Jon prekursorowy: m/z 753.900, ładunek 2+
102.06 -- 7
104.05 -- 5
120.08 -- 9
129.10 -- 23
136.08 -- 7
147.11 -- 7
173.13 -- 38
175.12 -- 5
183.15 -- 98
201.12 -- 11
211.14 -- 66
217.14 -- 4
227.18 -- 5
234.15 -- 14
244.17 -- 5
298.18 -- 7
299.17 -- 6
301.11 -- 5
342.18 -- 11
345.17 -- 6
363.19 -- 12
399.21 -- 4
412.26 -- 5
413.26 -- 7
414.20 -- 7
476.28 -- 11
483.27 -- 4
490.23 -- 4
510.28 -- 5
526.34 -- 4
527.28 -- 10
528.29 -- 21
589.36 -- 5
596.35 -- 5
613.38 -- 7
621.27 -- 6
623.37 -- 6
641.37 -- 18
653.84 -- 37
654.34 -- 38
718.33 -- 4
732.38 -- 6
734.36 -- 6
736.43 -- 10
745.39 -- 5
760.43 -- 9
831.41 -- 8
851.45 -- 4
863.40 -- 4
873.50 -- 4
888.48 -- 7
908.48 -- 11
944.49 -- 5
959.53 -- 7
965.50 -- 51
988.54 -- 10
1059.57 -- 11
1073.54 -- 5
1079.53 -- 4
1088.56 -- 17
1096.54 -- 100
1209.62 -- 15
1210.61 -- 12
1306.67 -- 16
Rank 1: SIPIMGGDFLIESK [very high, 99%]
Molecular formula: C68H111N15O21S; Share of listed intensity explained: 68%; Bonds covered: 11 of 13; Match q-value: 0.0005; Protein: Formylmethanofuran--tetrahydromethanopterin formyltransferase (ftr, Q6LWU5); Position in protein: 144-157; Species: Methanococcus maripaludis; Cleavage: one end was not made by the enzyme; Order not fixed by the main ion series: S1-I2, D8-F9
Interpreted peaks:
102.06 -- 7 = Imm-E
104.05 -- 5 = Imm-M
120.08 -- 9 = Imm-F
129.10 -- 23 = y1-H2O
136.08 -- 7 = unassigned
147.11 -- 7 = y1
173.13 -- 38 = a2
175.12 -- 5 = unassigned
183.15 -- 98 = internal-IP-CO
201.12 -- 11 = b2
211.14 -- 66 = internal-IP
217.14 -- 4 = unassigned
227.18 -- 5 = internal-LI
234.15 -- 14 = y2
244.17 -- 5 = unassigned
298.18 -- 7 = b3
299.17 -- 6 = unassigned
301.11 -- 5 = unassigned
342.18 -- 11 = internal-PIM
345.17 -- 6 = unassigned
363.19 -- 12 = y3
399.21 -- 4 = internal-PIMG
412.26 -- 5 = unassigned
413.26 -- 7 = unassigned
414.20 -- 7 = unassigned
476.28 -- 11 = y4
483.27 -- 4 = unassigned
490.23 -- 4 = unassigned
510.28 -- 5 = unassigned
526.34 -- 4 = unassigned
527.28 -- 10 = unassigned
528.29 -- 21 = unassigned
589.36 -- 5 = y5
596.35 -- 5 = unassigned
613.38 -- 7 = unassigned
621.27 -- 6 = unassigned
623.37 -- 6 = unassigned
641.37 -- 18 = unassigned
653.84 -- 37 = y12(2+)
654.34 -- 38 = y12(2+) isotope
718.33 -- 4 = unassigned
732.38 -- 6 = unassigned
734.36 -- 6 = unassigned
736.43 -- 10 = unassigned
745.39 -- 5 = unassigned
760.43 -- 9 = unassigned
831.41 -- 8 = unassigned
851.45 -- 4 = y7
863.40 -- 4 = unassigned
873.50 -- 4 = unassigned
888.48 -- 7 = unassigned
908.48 -- 11 = y8
944.49 -- 5 = unassigned
959.53 -- 7 = unassigned
965.50 -- 51 = y9
988.54 -- 10 = unassigned
1059.57 -- 11 = unassigned
1073.54 -- 5 = unassigned
1079.53 -- 4 = unassigned
1088.56 -- 17 = unassigned
1096.54 -- 100 = y10
1209.62 -- 15 = y11
1210.61 -- 12 = unassigned
1306.67 -- 16 = y12

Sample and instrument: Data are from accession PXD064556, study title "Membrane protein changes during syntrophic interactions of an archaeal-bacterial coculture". Organisms in this study: Nitratidesulfovibrio vulgaris str. Hildenborough and Methanococcus maripaludis S2. Sample conditions: treatment: monoculture; material: whole cells; medium: CCMA medium, anaerobic, 37 °C; time: stationary phase. Peptides were generated by digestion with trypsin. Fragmentation: HCD; instrument: Orbitrap Exploris 480.